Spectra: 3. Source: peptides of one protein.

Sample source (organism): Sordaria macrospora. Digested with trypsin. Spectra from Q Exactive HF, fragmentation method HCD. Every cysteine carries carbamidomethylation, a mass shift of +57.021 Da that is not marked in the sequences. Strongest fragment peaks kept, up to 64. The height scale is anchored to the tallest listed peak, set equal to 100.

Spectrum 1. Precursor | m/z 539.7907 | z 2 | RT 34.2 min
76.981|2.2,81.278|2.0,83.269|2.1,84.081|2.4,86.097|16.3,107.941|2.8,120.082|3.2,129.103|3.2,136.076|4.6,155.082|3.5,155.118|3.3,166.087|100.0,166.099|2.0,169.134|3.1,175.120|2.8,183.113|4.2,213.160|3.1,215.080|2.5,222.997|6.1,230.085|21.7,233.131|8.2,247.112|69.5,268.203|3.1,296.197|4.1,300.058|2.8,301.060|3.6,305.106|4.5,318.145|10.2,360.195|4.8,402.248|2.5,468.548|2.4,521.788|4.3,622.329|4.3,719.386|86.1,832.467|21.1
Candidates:
1. VM(ox)IPGYIGGR	0.99
Peaks accounted for:
* 175.120 = y1
* 402.248 = y4
* 622.329 = y6
* 719.386 = y7
* 832.467 = y8
* 247.112 = b2
* 360.195 = b3
* 183.113 = b2-CH4SO
* 296.197 = b3-CH4SO
* 155.082 = internal-PG
* 318.145 = internal-PGY
* 86.097 = imm L/I
* 136.076 = imm Y

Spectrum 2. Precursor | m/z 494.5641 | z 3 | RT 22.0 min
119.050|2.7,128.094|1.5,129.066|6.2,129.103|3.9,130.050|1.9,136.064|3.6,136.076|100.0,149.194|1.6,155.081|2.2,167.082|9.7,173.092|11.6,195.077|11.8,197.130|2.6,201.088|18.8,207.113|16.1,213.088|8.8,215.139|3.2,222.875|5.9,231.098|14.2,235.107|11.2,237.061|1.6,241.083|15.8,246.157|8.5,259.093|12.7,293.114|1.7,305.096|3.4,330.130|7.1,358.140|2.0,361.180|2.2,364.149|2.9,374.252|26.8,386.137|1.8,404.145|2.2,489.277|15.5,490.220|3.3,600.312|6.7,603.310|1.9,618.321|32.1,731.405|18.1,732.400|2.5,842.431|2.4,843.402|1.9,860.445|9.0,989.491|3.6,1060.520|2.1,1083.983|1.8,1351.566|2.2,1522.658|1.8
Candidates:
1. EEYAEEIEDARK	0.99
Peaks accounted for:
* 374.252 = y3
* 489.277 = y4
* 618.321 = y5
* 731.405 = y6
* 860.445 = y7
* 989.491 = y8
* 1060.520 = y9
* 259.093 = b2
* 129.103 = y1-H2O
* 600.312 = y5-H2O
* 842.431 = y7-H2O
* 241.083 = b2-H2O
* 404.145 = b3-H2O
* 231.098 = a2
* 173.092 = internal-AE-CO
* 201.088 = internal-AE
* 207.113 = internal-YA-CO
* 235.107 = internal-YA
* 293.114 = internal-EY
* 330.130 = internal-AEE
* 364.149 = internal-EYA
* 136.076 = imm Y

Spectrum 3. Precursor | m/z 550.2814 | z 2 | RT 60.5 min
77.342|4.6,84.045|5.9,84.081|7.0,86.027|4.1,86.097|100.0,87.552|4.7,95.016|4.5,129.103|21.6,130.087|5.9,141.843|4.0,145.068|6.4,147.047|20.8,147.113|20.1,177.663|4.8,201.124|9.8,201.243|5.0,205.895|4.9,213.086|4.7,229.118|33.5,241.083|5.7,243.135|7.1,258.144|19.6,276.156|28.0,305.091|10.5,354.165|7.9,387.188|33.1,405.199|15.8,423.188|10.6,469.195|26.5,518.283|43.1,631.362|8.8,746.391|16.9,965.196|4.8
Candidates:
1. (pyro)-QELDILEEK	0.99
Peaks accounted for:
* 147.113 = y1
* 276.156 = y2
* 405.199 = y3
* 518.283 = y4
* 631.362 = y5
* 746.391 = y6
* 241.083 = b2
* 354.165 = b3
* 469.195 = b4
* 129.103 = y1-H2O
* 130.087 = y1-NH3
* 258.144 = y2-H2O
* 387.188 = y3-H2O
* 84.045 = a1
* 213.086 = a2
* 201.124 = internal-LD-CO
* 229.118 = internal-LD
* 243.135 = internal-EL
* 84.081 = imm K-NH3
* 86.097 = imm L/I

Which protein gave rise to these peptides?
Nitrate reductase [NADPH] (SMACR_07620, A0A8S8ZWY3).

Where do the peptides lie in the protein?
EEYAEEIEDARK (62-73), VMIPGYIGGR (469-478), QELDILEEK (1044-1052).

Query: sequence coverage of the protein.
Residue count: 31 covered of 1268 total (2%).